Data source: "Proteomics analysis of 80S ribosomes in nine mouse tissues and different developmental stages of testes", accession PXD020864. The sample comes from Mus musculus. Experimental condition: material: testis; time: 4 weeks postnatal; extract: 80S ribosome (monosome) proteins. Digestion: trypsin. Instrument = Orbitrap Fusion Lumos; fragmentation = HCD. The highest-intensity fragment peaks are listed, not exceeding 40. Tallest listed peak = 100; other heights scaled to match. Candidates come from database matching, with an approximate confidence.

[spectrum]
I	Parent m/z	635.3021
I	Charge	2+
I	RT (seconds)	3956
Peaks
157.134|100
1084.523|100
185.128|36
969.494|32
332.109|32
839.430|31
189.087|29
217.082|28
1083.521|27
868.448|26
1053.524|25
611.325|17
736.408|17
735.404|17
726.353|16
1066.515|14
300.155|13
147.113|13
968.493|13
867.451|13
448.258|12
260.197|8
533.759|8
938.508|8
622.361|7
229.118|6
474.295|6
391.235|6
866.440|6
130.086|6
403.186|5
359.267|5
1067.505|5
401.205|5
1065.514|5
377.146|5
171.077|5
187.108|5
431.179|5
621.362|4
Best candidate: SEDVLDYGPFK
Reliability: secure
Runners-up: nothing close
Mods: none
What each peak is:
mz,ion
130.086,y1-NH3+
147.113,y1+
189.087,a2+
217.082,b2+
332.109,b3+
391.235,y3+
403.186,a4+
431.179,b4+
448.258,y4+
611.325,y5+
726.353,y6+
839.430,y7+
938.508,y8+
1053.524,y9+
Probable second peptide in the scan: ALDTMNFDVIK, 2+, precursor 633.82. Ions: b2+ 185.128, y2+ 260.197, b3+ 300.155, y3+ 359.267, b4+ 401.205, y4+ 474.295, y5+ 621.362, y6+ 735.404